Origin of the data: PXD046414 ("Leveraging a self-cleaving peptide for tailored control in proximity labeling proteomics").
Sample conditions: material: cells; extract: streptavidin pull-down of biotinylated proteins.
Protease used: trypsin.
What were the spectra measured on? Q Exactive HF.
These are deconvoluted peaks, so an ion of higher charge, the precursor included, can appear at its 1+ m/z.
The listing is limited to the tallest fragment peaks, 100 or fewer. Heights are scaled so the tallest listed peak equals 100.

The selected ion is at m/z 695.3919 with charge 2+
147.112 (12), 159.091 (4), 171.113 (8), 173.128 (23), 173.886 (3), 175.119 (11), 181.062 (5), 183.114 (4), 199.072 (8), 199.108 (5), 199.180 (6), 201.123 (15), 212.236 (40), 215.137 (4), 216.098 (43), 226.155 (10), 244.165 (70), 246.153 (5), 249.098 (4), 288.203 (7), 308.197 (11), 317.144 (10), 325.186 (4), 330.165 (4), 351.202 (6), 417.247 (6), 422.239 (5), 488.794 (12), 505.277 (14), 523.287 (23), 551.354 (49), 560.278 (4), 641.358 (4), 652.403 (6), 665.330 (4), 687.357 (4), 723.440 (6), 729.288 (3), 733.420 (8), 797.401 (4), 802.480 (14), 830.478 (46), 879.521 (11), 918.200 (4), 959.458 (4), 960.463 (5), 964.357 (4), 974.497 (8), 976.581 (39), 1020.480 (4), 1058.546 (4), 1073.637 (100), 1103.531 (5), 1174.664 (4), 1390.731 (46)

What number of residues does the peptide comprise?
14 amino acid residues.

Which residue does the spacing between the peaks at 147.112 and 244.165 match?
The step is 97.053; proline (P) has residue mass 97.053 and matches it.

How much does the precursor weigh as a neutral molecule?
The neutral mass is 1388.769 Da, from (m/z − 1.00728) × 2.

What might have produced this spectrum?
- SQTPPGVATPPIPK (confidence 0.99)

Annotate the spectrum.
* 147.112 = y1
* 244.165 = y2
* 551.354 = y5
* 652.403 = y6
* 723.440 = y7
* 879.521 = y9
* 976.581 = y10
* 488.794 = y10(2+)
* 1073.637 = y11
* 216.098 = b2
* 317.144 = b3
* 226.155 = y2-18
* 199.072 = b2-17
* 171.113 = internal VA
* 199.108 = internal TP
* 308.197 = internal PPI
* 325.186 = internal PGVA
* 351.202 = internal PPGV
* 422.239 = internal PPGVA
* 523.287 = internal PPGVAT

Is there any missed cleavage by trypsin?
None were missed.

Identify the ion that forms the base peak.
What appears at m/z 1073.637 is y11, namely the last 11 residues (PPGVATPPIPK), charge 1+.